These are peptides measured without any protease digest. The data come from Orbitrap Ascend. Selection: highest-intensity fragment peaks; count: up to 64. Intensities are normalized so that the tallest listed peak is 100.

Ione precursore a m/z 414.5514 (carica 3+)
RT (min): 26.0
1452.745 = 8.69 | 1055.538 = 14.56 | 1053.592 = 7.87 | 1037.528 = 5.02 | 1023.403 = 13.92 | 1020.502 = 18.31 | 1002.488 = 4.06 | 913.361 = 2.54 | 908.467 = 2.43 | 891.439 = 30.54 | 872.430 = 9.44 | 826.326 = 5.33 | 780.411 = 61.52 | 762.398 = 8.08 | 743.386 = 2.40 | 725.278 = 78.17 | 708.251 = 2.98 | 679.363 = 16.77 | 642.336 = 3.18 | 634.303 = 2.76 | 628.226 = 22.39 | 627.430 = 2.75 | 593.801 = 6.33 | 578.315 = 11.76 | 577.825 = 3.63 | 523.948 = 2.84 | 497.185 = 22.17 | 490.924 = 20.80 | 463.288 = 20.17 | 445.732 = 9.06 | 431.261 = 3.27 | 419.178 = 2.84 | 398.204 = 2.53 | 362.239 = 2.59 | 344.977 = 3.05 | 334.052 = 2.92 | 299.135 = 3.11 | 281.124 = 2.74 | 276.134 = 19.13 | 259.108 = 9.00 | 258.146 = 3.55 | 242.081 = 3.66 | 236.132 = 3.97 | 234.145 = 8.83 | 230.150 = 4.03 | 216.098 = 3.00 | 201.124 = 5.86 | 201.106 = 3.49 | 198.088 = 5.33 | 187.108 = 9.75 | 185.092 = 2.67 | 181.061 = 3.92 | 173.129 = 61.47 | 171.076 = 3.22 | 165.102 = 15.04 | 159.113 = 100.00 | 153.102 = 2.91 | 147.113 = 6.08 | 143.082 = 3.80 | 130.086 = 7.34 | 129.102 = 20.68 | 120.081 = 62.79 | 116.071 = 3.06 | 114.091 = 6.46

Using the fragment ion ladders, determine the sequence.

From precursor m/z 414.5514 and charge 3+, the neutral mass comes to 1240.632 Da.

y series, C-terminal end first, starting from the mass of water plus a proton (19.018):
y1 147.113: +128.095 = K
y2 234.145: +87.032 = S
y3 362.239: +128.094 = K
y4 463.288: +101.049 = T
y5 578.315: +115.027 = D
y6 679.363: +101.048 = T
y7 780.411: +101.048 = T
y8 908.467: +128.056 = Q
y9 1055.538: +147.071 = F
Subtract the last y ion from the whole peptide (MH+): 186.10 = a gap that may be S + V (this step gives no order)

Putting the steps together: (186.10 Da)FQTTDTKSK. This is not a full sequence.

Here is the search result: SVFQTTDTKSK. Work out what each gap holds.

Gap 186.10 -> SV (186.100)
Peptide mass: 1240.630 Da (calculated).

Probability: 99%
Identified fragments: imm F = 120.081, y1-H2O = 129.102, y1-NH3 = 130.086, y1 = 147.113, a2 = 159.113, b2 = 187.108, int(TK) = 230.150, y2 = 234.145, int(FQ) = 276.134, y3 = 362.239, int(TTDT) = 419.178, y8-H2O++ = 445.732, y4 = 463.288, y5 = 578.315, y6 = 679.363, y7-H2O = 762.398, y7 = 780.411, y8-NH3 = 891.439, y8 = 908.467, y9-H2O = 1037.528, y9 = 1055.538